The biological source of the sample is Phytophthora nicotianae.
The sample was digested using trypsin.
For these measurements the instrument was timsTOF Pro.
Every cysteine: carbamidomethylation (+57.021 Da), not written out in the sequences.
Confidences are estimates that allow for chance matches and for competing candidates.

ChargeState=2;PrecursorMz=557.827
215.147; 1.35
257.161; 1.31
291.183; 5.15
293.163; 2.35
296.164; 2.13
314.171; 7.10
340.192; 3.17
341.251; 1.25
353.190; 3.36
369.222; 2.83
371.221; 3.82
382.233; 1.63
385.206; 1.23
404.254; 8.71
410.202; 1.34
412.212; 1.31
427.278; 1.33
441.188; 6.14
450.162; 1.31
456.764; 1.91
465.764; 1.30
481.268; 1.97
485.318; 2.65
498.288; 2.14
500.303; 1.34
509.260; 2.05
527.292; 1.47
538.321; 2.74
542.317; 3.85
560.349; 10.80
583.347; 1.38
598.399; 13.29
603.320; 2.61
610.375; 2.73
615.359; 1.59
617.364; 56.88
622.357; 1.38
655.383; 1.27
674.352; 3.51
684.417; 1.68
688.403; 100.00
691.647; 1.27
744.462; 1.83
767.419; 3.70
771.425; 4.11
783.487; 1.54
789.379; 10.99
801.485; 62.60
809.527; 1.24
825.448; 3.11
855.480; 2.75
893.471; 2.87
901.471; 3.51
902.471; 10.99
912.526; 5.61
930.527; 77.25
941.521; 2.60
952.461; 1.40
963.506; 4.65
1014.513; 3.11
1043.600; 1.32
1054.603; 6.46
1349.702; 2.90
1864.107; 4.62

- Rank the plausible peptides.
  AIELAGGVLGSK - 99%

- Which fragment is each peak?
  296.164 [b3-H2O], 314.171 [b3], 404.254 [y4], 456.764 [y10-H2O^2+], 465.764 [y10^2+], 498.288 [b5], 560.349 [y6], 617.364 [y7], 688.403 [y8], 783.487 [y9-H2O], 801.485 [y9], 912.526 [y10-H2O], 930.527 [y10], 1043.600 [y11]

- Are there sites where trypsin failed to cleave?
  No missed sites.

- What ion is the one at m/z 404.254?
  The ion observed at m/z 404.254 is y4. It represents the last 4 residues (LGSK), charge 1+.

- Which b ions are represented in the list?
  b3 and b5.